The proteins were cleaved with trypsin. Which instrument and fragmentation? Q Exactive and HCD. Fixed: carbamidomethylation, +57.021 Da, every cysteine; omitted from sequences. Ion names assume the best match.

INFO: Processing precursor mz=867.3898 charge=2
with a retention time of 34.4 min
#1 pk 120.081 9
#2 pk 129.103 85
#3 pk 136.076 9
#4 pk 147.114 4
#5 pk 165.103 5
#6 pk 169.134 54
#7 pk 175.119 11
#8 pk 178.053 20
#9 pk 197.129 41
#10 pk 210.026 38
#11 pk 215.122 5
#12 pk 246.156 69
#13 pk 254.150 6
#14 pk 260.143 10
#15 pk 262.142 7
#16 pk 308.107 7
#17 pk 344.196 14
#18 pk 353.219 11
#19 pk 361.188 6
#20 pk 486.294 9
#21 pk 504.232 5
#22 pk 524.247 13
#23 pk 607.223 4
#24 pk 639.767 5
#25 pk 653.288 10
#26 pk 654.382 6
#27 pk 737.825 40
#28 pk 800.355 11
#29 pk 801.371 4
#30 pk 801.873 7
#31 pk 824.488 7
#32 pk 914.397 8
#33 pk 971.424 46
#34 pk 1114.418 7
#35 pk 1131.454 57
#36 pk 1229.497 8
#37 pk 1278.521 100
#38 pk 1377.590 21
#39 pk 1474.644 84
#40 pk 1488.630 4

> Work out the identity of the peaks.
y1 +R (175.119); y2 +A (246.156); y4 +YD (524.247); y5 +E (653.288); y6 +F (800.355); y7 +N (914.397); y8 +G (971.424); y9 +C (1131.454); y10 +F (1278.521); y10^2 (639.767); y11 +V (1377.590); y12 +P (1474.644); y12^2 (737.825); y13^2 +K (801.873); b2 +MK (260.143); b12 (1488.630); y9-NH3 (1114.418); internal-PV-CO (169.134); internal-PV (197.129); internal-FC (308.107); internal-PVF (344.196); immonium F (120.081); immonium Y (136.076)

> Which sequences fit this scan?
* MKPVFCGNFEYDAR [99%]

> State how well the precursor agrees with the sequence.
Calculated m/z 867.3924 implies an error of -2.9 ppm.

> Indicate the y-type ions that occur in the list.
y1, y2, y4, y5, y6, y7, y8, y9, y10, y11, y12 and y13.

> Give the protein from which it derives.
Serine/arginine-rich splicing factor RS40 (RS40, P92965), residues 1 to 14 (shared; other genes: 6).